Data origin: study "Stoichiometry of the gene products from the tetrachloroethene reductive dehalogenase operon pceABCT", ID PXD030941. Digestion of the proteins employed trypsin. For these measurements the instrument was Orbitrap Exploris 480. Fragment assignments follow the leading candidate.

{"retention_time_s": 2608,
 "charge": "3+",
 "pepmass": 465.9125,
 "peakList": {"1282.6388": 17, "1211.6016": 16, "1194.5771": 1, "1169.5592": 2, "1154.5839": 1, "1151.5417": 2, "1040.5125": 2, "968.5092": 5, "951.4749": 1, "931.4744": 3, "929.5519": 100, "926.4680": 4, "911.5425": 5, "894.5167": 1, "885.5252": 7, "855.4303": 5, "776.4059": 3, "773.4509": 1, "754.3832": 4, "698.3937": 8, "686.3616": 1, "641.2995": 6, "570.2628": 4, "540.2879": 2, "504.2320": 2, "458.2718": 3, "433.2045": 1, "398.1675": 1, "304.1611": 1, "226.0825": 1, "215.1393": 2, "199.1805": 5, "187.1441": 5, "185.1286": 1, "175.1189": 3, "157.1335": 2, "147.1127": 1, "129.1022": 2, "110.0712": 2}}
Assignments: y1 175.1189; y2 304.1611; y3 433.2045; y4 570.2628; y5 641.2995; y6 754.3832; y7 855.4303; y8 926.4680; y9 1040.5125; y10 1169.5592; y11 1282.6388; y10-H2O 1151.5417; a2 199.1805; immonium H 110.0712
Likeliest peptide: LIENATIAHEER 0.99
Elemental formula: C59H98N18O21
Monoisotopic mass: 1394.7154 Da
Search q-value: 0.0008
Precursor neutral mass: 1394.716 Da